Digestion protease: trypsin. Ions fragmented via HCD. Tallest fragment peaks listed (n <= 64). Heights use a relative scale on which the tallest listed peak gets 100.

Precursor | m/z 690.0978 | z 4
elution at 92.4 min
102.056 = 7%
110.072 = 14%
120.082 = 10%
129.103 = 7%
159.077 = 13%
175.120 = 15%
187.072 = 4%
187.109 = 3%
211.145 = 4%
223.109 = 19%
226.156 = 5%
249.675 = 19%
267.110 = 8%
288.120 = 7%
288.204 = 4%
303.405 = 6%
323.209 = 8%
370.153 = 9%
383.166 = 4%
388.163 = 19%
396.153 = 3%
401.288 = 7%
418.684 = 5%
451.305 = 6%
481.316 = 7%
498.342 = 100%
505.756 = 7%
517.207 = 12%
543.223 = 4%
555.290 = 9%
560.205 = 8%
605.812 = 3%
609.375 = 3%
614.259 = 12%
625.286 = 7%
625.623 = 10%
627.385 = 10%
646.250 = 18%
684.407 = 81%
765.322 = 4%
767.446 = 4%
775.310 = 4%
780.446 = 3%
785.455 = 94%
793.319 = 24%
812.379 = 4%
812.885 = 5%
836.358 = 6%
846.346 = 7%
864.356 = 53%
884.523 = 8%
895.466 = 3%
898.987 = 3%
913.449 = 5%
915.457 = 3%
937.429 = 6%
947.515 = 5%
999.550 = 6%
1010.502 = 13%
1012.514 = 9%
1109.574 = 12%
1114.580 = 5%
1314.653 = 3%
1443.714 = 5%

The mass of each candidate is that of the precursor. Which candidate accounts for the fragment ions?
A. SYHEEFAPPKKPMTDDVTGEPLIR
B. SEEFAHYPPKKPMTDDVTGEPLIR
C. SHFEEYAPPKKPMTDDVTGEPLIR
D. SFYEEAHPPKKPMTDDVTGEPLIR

Answer A: SYHEEFAPPKKPMTDDVTGEPLIR. b and y ion matches: 22 for A, 18 for B, 19 for C and 18 for D.

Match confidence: confident, 99%
Peak assignments:
- 102.06: imm(E)
- 110.07: imm(H)
- 120.08: imm(F)
- 159.08: int. TG
- 175.12: y1
- 187.07: int. GE
- 211.15: int. PL
- 223.11: a2
- 226.16: int. PK
- 249.68: y4++
- 267.11: int. HE
- 288.12: int. TGE
- 288.20: y2
- 323.21: int. PPK
- 370.15: b3-H2O
- 388.16: b3
- 396.15: int. HEE
- 401.29: y3
- 451.31: int. PPKK
- 481.32: y4-NH3
- 498.34: y4
- 517.21: b4
- 543.22: int. HEEF
- 560.21: int. PMTDD
- 609.38: y5-H2O
- 625.29: b16+++
- 625.62: b16+++ M+1
- 627.39: y5
- 646.25: b5
- 684.41: y6
- 765.32: a6
- 767.45: y7-H2O
- 775.31: b6-H2O
- 785.46: y7
- 793.32: b6
- 836.36: a7
- 846.35: b7-H2O
- 864.36: b7
- 884.52: y8
- 898.99: y16++
- 937.43: b16++
- 947.52: y17++
- 999.55: y9
- 1114.58: y10
- 1314.65: b11
- 1443.71: y13